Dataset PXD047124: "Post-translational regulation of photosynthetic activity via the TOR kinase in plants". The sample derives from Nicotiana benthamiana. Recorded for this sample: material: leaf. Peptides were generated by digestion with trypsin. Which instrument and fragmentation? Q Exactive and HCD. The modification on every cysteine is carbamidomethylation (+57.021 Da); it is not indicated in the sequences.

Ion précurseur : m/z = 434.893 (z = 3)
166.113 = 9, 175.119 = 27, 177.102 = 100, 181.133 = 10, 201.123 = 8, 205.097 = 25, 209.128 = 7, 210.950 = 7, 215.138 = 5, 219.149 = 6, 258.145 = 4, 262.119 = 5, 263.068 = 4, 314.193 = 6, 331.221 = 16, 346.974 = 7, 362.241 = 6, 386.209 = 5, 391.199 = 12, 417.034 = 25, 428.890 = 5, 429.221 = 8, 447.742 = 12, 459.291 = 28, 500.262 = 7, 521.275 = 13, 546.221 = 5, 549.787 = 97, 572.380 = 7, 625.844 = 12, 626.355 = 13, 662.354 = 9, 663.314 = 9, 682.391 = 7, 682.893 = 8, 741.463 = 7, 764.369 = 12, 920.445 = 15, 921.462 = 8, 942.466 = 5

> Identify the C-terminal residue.
Arginine (R)

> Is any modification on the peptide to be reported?
No modifications to list.

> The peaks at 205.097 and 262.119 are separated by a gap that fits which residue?
The residue mass of glycine (G) is 57.021, which matches the gap of 57.022.

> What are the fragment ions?
177.102 -> a(2)+, 549.787 -> y(9)++, 175.119 -> y(1)+, 205.097 -> b(2)+, 331.221 -> y(2)+, 521.275 -> y(8)++, 447.742 -> y(7)++, 391.199 -> y(6)++, 764.369 -> y(6)-NH3+, 166.113 -> y(2)++, 663.314 -> y(5)-NH3+, 429.221 -> p-H2O+++ 13C, 314.193 -> y(2)-NH3+, 262.119 -> b(3)+, 215.138 -> internal LT, 428.890 -> p-H2O+++

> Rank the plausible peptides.
GFGFLTYADRR (0.99)

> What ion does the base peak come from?
m/z 177.102 is due to a(2)+, that is, the first 2 residues (GF), charge 1+, minus CO.

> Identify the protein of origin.
Glycine-rich RNA-binding protein GRP1A-like isoform X1 (LOC104227768, A0A1U7WIA6, Nicotiana sylvestris), residues 50 to 60; the same sequence is also encoded elsewhere (other genes: 1).